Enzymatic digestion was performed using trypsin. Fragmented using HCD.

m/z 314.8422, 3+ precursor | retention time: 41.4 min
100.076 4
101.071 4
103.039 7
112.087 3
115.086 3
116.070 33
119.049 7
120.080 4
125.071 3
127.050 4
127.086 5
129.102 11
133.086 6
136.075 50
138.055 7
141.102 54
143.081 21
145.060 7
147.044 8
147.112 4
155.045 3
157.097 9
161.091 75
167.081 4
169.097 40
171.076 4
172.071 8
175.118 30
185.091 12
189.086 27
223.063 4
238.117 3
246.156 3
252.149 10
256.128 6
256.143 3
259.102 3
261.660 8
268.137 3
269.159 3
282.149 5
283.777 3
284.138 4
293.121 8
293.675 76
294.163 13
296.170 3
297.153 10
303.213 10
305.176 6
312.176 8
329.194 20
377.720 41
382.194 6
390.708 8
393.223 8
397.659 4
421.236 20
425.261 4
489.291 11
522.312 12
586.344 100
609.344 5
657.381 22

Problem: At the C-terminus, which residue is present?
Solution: R (arginine).

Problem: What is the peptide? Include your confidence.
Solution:
1) TSPAPWKR - 0.99

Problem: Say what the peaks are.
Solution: 112.087 immonium R-NH3, 141.102 int(PA-CO), 157.097 int(SP-CO), 161.091 a2, 167.081 int(SP-H2O), 169.097 int(PA), 171.076 b2-H2O, 175.118 y1, 185.091 int(SP), 189.086 b2, 238.117 int(SPA-H2O), 252.149 y6(3+), 256.128 int(SPA), 256.143 int(PW-CO), 284.138 int(PW), 293.675 y4(2+), 303.213 y2, 329.194 y5(2+), 377.720 y6(2+), 421.236 y7(2+), 489.291 y3, 586.344 y4, 657.381 y5